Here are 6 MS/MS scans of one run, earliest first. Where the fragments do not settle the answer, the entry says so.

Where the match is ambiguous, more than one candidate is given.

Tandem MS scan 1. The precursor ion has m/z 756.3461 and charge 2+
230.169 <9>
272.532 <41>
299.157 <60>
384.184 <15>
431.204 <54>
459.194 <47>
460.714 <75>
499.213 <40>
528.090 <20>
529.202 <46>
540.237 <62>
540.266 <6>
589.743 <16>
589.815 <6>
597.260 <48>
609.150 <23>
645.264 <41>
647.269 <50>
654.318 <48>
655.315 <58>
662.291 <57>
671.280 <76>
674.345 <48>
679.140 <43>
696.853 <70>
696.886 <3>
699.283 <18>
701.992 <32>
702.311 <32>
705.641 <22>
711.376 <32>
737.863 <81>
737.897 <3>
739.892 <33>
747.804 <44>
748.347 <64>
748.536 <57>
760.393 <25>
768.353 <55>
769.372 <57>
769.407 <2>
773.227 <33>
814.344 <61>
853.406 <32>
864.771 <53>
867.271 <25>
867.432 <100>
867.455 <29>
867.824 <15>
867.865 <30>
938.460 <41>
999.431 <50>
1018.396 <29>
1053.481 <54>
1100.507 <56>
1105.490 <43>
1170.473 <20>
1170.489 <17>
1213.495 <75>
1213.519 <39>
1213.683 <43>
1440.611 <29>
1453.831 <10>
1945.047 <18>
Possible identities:
#1 (cam)-LQC(cam)DAVNSAFSSR [favoured, 75%]
Peak identities: 431.20 (a3); 459.19 (b3); 645.26 (b5); 654.32 (y6); 662.29 (y12-H2O(2+)); 671.28 (y12(2+)); 768.35 (y7); 867.43 (y8); 938.46 (y9); 999.43 (b9-NH3); 1053.48 (y10); 1213.52 (y11)

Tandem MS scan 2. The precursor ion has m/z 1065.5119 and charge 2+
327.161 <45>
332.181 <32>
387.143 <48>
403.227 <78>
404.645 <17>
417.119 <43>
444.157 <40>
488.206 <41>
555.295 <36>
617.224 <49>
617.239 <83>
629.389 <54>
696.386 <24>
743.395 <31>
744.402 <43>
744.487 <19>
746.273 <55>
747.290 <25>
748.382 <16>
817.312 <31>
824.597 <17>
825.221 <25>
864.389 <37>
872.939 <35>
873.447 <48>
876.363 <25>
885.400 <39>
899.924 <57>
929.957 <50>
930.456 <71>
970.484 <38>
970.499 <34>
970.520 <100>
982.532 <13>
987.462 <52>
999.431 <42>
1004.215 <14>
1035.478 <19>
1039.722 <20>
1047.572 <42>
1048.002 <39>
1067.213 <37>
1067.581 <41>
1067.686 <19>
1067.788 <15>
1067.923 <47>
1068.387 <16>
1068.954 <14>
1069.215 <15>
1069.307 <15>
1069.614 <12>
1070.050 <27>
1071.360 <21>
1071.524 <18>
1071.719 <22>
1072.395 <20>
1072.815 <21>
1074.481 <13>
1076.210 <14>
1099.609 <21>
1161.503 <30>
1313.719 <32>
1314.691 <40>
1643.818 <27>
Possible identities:
#1 (cam)-VDDTEEASQKPEDILAQGK [probable, 90%]
Peak identities: 387.14 (b3); 403.23 (y4); 488.21 (b4); 617.24 (b5); 629.39 (y6); 746.27 (b6); 748.38 (y14-H2O(2+)); 817.31 (b7); 864.39 (b15(2+)); 873.45 (y8); 899.92 (b16(2+)); 929.96 (y17(2+)); 930.46 (y17(2+)+i); 970.52 (y9); 987.46 (y18(2+)); 1313.72 (y12)

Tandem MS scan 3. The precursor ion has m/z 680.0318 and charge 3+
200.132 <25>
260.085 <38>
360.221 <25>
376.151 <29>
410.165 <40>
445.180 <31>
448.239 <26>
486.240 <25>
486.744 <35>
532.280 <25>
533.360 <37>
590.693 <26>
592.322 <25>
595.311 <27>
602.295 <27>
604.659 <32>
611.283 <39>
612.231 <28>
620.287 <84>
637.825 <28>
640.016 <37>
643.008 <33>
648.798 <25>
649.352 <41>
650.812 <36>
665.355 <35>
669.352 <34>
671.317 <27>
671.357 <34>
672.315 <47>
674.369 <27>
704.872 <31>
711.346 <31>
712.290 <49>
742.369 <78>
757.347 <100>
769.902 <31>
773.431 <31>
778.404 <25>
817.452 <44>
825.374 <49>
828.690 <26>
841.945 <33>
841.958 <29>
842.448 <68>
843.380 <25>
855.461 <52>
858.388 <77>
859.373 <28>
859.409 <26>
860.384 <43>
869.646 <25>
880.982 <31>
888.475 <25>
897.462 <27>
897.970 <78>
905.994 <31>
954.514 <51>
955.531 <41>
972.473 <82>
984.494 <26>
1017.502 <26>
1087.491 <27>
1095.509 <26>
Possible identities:
#1 (cam)-GLQKEEIVLLTHGDSVDK [uncertain, 60%]
Peak identities: 260.09 (internal-GDS); 448.24 (y4); 486.24 (y9(2+)); 592.32 (y11(2+)); 595.31 (b5-H2O); 620.29 (y6); 674.37 (precursor-NH3(3+)); 704.87 (y13-NH3(2+)); 742.37 (b6); 757.35 (y7); 841.95 (y15(2+)); 855.46 (b7); 858.39 (y8); 897.46 (y16-NH3(2+)); 905.99 (y16(2+)); 954.51 (b8)

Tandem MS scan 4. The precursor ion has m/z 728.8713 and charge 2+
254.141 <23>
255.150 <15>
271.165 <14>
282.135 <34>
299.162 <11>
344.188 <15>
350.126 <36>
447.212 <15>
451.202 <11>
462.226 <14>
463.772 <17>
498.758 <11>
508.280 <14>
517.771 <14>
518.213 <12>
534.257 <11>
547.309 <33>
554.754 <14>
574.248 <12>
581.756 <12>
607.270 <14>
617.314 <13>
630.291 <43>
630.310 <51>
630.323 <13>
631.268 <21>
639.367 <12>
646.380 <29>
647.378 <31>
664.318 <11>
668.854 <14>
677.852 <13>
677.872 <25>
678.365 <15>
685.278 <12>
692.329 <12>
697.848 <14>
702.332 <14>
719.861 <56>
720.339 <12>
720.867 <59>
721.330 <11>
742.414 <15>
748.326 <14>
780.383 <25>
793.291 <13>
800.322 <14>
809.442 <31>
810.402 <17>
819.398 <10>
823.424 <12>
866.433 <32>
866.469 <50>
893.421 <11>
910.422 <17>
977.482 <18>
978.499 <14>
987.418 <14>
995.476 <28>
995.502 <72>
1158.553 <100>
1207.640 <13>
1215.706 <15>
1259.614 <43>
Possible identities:
#1 (cam)-QLYEGYVDTALK [favoured, 70%]
Peak identities: 462.23 (b3); 547.31 (y5); 574.25 (b4-NH3); 630.29 (b5-H2O); 631.27 (b5-NH3); 646.38 (y6); 719.86 (precursor-H2O(2+)); 809.44 (y7); 866.47 (y8); 893.42 (b7-NH3); 910.42 (b7); 977.48 (y9-H2O); 995.50 (y9); 1158.55 (y10)

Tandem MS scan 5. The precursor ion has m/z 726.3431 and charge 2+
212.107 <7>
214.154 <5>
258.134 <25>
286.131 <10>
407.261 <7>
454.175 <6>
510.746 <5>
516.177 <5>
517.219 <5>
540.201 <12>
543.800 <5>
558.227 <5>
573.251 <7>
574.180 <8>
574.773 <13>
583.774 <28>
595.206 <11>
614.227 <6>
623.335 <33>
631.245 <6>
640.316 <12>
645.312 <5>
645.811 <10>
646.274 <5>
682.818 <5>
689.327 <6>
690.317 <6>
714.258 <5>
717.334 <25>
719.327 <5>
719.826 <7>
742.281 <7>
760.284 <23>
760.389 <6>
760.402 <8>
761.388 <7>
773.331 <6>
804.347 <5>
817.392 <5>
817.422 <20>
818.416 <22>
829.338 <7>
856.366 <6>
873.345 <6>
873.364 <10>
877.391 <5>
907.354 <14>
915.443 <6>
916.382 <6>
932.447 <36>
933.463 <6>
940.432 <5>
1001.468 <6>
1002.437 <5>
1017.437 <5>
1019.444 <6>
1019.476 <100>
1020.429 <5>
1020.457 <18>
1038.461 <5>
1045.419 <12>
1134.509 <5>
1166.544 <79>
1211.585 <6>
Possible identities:
#1 (cam)-DLFSDGHSEFLK [probable, 85%]
#2 D(cam)LFSDGHSEFLK [outside chance, 5%]
Peak identities (top candidate): 407.26 (y3); 574.77 (y10-H2O(2+)); 583.77 (y10(2+)); 623.34 (y5); 640.32 (y11(2+)); 717.33 (precursor-H2O(2+)); 760.40 (y6); 817.42 (y7); 829.34 (b7); 916.38 (b8); 932.45 (y8); 1001.47 (y9-H2O); 1002.44 (y9-NH3); 1019.48 (y9); 1045.42 (b9); 1166.54 (y10)

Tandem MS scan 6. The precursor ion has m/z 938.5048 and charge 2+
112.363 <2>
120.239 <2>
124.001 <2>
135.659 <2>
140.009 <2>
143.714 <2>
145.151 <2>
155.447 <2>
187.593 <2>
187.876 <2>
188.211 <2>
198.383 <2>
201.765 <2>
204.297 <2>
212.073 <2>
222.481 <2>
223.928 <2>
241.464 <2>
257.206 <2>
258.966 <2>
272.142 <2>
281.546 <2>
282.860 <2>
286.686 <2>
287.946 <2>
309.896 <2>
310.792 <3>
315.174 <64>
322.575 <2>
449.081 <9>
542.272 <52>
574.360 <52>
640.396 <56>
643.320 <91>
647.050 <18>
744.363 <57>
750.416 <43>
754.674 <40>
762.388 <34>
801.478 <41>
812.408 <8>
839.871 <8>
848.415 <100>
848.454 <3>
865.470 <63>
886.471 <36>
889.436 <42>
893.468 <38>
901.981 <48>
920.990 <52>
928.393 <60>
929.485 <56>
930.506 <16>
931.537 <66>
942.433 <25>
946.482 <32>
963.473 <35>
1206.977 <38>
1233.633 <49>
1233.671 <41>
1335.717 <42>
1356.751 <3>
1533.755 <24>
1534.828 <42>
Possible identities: unidentified

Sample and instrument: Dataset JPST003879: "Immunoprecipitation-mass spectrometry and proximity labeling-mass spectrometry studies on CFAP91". Species: Mus musculus. Conditions of this sample: method: nanoLC-MS/MS, timsTOF Pro. The peptides result from digestion with trypsin.